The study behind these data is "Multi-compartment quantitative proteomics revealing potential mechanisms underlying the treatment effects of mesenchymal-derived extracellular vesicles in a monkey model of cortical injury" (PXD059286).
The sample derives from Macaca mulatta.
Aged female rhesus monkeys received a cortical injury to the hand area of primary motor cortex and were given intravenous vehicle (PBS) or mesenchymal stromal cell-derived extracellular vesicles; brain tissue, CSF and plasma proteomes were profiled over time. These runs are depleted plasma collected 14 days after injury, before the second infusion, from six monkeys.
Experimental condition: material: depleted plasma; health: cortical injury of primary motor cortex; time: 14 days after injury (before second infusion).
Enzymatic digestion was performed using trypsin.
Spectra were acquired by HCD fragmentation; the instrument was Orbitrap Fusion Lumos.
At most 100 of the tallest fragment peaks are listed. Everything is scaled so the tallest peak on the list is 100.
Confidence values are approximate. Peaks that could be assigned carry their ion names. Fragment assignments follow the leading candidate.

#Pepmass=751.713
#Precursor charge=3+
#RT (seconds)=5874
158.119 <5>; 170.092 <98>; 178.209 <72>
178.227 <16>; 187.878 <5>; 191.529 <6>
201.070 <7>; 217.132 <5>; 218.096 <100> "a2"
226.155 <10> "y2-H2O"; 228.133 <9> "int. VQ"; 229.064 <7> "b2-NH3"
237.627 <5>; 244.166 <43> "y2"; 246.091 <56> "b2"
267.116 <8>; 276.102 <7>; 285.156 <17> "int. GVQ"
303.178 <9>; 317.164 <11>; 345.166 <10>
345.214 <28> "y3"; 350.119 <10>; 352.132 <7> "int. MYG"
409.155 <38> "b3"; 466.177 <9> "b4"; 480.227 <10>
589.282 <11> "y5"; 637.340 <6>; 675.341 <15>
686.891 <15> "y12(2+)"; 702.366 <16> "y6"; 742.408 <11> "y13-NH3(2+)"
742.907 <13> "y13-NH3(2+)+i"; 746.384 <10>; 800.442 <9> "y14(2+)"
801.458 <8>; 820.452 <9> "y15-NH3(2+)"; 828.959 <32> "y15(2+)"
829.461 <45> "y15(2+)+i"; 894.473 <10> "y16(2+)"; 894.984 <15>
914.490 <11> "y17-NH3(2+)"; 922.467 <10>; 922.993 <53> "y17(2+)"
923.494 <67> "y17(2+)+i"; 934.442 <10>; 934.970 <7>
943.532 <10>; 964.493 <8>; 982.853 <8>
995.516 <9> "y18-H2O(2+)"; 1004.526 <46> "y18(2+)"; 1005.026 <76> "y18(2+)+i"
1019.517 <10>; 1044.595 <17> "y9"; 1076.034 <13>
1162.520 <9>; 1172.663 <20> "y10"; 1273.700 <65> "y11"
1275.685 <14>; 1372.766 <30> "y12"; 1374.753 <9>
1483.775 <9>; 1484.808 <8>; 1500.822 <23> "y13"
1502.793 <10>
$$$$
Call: NMYGMGVQVTQTLKLEDTPK (99%)
Chemical formula: C97H161N25O32S2
Theoretical neutral mass: 2252.1181 Da
Residues the ladder does not order: N1-M2, T12-K14, E16-D17, P19-K20
Another precursor seems to contribute: SMGITTLFDKNGNMAGISDQR, charge 3, m/z 752.70; its peaks: b3 (276.102) | y2 (303.178) | y6 (675.341) | y7 (746.384) | y11 (1162.520)